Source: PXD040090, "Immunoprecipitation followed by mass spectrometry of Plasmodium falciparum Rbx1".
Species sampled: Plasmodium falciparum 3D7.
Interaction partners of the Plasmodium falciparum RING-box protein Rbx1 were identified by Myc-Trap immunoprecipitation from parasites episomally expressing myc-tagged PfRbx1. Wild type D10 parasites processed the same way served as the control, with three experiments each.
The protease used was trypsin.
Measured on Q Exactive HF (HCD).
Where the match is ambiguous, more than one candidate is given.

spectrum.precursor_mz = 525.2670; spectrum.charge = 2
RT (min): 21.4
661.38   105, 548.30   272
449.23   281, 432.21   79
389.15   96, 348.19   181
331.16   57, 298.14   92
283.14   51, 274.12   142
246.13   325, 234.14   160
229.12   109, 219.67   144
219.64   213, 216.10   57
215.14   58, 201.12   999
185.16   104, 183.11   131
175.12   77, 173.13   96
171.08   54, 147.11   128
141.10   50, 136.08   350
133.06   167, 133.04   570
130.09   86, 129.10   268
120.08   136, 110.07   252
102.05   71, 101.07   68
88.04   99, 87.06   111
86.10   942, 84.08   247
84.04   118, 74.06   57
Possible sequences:
1. DLC[+57.0215]IVTNSK	0.99
Elemental formula: C43H76N12O16S | Theoretical neutral mass: 1048.5223 Da | Bond coverage: 7 of 8 | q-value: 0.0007 | Protein match: 60 kDa chaperonin (PF3D7_1232100, Q8I0V3)
Fragment assignments:
ion	m/z
imm. T	74.06
imm. K-NH3	84.08
imm. L/I	86.10
imm. N	87.06
a(1)	88.04
y(1)-H2O	129.10
y(1)-NH3	130.09
imm. C(cam)	133.04
y(1)	147.11
a(2)	201.12
internal-TN	216.10
b(2)	229.12
y(2)	234.14
internal-LC[+57.0215]-CO	246.13
internal-LC[+57.0215]	274.12
y(3)-NH3	331.16
y(3)	348.19
b(3)	389.15
y(4)-NH3	432.21
y(4)	449.23
y(5)	548.30
y(6)	661.38